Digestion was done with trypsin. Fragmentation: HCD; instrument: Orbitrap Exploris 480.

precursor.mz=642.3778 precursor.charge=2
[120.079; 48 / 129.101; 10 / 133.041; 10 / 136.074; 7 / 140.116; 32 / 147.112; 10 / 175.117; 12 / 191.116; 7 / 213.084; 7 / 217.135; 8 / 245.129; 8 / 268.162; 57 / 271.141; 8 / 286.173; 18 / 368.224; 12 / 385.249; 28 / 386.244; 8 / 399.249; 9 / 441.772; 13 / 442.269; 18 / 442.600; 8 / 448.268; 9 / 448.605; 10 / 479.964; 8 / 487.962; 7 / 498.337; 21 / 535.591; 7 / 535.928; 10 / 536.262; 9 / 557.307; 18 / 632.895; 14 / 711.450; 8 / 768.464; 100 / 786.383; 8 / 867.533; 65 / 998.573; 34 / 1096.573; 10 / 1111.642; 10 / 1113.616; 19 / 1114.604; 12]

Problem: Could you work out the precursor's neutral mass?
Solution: The calculation (m/z − 1.00728) × 2 returns 1282.741 Da.

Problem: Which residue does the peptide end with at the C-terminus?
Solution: Arginine, R.

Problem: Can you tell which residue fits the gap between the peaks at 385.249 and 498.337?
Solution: The difference is 113.088, which corresponds to leucine or isoleucine (L/I), residue mass 113.084.

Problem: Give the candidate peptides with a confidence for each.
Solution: ATLMVGNVLPLR, probability 99%

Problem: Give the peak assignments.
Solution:
175.117 y1
217.135 LM-CO internal
245.129 LM internal
268.162 b3-H2O
286.173 b3
368.224 y3-NH3
385.249 y3
498.337 y4
711.450 y6
768.464 y7
867.533 y8
998.573 y9
1111.642 y10

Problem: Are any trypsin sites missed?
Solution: No missed sites.

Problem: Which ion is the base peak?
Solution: m/z 768.464 is y7: the last 7 residues (GNVLPLR), charge 1+.

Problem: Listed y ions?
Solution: y1, y3, y4, y6, y7, y8, y9 and y10.

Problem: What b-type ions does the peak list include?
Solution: b3.